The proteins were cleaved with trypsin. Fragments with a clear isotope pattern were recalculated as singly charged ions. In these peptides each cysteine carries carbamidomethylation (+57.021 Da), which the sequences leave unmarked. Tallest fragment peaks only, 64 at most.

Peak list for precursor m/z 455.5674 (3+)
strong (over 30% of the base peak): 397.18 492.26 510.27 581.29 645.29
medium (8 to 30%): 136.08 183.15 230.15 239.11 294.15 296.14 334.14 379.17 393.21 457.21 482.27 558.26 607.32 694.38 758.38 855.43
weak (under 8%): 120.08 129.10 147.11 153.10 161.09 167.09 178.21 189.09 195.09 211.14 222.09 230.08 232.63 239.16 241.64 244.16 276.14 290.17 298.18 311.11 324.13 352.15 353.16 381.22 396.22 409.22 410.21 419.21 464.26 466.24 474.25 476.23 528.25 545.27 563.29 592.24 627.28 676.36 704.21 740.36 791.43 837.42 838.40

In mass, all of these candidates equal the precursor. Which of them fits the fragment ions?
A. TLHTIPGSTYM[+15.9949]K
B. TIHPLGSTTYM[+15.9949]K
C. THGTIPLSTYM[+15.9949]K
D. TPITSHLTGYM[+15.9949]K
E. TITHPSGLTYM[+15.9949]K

Candidate C.

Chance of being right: 0.99
Peak labels: y1-H2O = 129.10 | imm Y = 136.08 | y1 = 147.11 | int(ST-CO) = 161.09 | int(HG-CO) = 167.09 | int(IP-CO) = 183.15 | int(ST) = 189.09 | int(HG) = 195.09 | int(IP) = 211.14 | y2-CH4SO = 230.15 | b2 = 239.11 | y2-H2O = 276.14 | y2 = 294.15 | b3 = 296.14 | int(PLS) = 298.18 | int(YM[+15.9949]) = 311.11 | int(STY-H2O) = 334.14 | int(STY) = 352.15 | b4-H2O = 379.17 | y3-CH4SO = 393.21 | b4 = 397.18 | int(HGTI) = 409.22 | y7-H2O++ = 419.21 | y3 = 457.21 | a5 = 482.27 | b5-H2O = 492.26 | b5 = 510.27 | y4 = 558.26 | y5-CH4SO = 581.29 | b6 = 607.32 | y5-H2O = 627.28 | y5 = 645.29 | y6-CH4SO = 694.38 | y6 = 758.38 | y7-CH4SO = 791.43 | y7-H2O = 837.42 | y7-NH3 = 838.40 | y7 = 855.43